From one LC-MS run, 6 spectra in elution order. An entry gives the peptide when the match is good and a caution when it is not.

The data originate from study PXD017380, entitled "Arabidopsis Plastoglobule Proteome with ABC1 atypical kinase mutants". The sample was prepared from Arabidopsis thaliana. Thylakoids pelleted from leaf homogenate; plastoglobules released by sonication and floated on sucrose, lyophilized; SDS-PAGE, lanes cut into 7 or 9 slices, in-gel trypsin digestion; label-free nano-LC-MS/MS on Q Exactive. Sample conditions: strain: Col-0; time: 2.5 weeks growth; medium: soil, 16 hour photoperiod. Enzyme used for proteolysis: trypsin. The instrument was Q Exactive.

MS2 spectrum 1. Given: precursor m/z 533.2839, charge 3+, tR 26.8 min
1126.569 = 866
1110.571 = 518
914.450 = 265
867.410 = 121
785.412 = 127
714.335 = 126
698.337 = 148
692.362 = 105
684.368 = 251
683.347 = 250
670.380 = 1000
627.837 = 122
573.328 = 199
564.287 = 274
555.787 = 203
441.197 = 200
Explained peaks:
y5 573.328
y11++ 627.837
y6 670.380
y12-H2O++ 683.347
y12++ 692.362
y7 785.412
y8 914.450
y10 1126.569
Putative peptide: TIEKP[+15.9949]VEDPSELPK [tentative, 60%]
Observed mass: 1596.830 Da

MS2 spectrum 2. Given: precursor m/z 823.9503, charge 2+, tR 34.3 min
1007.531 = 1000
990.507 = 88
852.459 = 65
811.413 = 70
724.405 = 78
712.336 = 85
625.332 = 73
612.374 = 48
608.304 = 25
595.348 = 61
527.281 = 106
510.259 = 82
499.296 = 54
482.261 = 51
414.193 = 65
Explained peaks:
b5-NH3 510.259
b5 527.281
internal PVVSNQ 625.332
y6 712.336
y7 811.413
y9-NH3 990.507
y9 1007.531
Putative peptide: ILENGIPVVSNQVQH [good, 90%]
Precursor mass error: +4.4 ppm | Explained intensity: 77% | Bonds covered: 4 of 14 | Observed mass: 1645.886 Da | Specificity: one end was not made by the enzyme | Order taken from the database: I1-G5, P7-V8, S10-H15

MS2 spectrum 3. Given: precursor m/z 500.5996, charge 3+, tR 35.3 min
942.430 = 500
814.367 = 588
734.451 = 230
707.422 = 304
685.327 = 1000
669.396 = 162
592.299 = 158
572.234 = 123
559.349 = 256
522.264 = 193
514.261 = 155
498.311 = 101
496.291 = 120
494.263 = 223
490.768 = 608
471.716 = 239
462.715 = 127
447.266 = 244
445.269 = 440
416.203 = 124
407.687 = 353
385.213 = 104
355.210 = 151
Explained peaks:
b6++ 407.687
y4 445.269
b7-H2O++ 462.715
b7++ 471.716
a4 494.263
b4 522.264
y6-NH3 669.396
b5 685.327
b6 814.367
b7 942.430
Putative peptide: IRDLYEQLIANK with an aluminium ion in place of three protons (+23.958 Da); the site is not settled [tentative, 40%]
Observed mass: 1498.777 Da

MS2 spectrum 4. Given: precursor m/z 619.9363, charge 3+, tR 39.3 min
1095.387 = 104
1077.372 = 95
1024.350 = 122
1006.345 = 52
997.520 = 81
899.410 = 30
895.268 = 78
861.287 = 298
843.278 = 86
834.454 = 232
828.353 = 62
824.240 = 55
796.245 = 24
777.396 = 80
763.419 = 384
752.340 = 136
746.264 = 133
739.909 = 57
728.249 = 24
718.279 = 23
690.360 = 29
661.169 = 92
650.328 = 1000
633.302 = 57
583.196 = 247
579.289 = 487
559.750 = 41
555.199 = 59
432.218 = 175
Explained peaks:
y3 432.218
a6 555.199
y4 579.289
b6 583.196
y5-NH3 633.302
y5 650.328
b7-H2O 728.249
b7 746.264
y6 763.419
y7 834.454
b8-H2O 843.278
b8 861.287
y8 997.520
b9-H2O 1006.345
b9 1024.350
b10-H2O 1077.372
b10 1095.387
Putative peptide: SIDAGDYDYAIAFQER + an aluminium ion in place of three protons (+23.958 Da) (site open) [good, 90%]
Protein's organism: Arabidopsis thaliana | Observed mass: 1856.787 Da

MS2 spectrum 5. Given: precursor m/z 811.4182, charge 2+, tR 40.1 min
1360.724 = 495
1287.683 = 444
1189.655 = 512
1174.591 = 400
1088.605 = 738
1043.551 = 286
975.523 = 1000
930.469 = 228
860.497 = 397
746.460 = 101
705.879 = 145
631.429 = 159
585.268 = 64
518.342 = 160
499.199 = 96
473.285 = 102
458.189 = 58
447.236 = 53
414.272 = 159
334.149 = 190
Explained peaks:
b3 334.149
b4 447.236
internal NDID 458.189
y5 473.285
y9 930.469
y10 1043.551
y11 1174.591
y12 1287.683
Putative peptide: M[+15.9949]SVLMINDIDAGLGR at M+1 [fair, 75%]
Observed mass: 1620.822 Da (M+1 peak)

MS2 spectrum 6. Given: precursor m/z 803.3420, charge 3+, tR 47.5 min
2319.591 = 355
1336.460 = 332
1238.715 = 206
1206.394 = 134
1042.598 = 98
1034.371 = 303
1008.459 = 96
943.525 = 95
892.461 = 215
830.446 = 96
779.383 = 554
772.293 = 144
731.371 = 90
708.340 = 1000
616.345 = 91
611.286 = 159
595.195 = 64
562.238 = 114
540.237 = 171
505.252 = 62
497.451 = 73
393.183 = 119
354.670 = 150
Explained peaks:
y6++ 354.670
y3 393.183
internal PAFMD 562.238
y5 611.286
y6 708.340
b6 772.293
y7 779.383
y8 892.461
b8 1034.371
b10 1206.394
b11-NH3 1336.460
Putative peptide: QYNLDNMMDGFYIAPAFMDK with an aluminium ion in place of three protons (+23.958 Da) (unlocalised) [tentative, 40%]
Observed mass: 2407.004 Da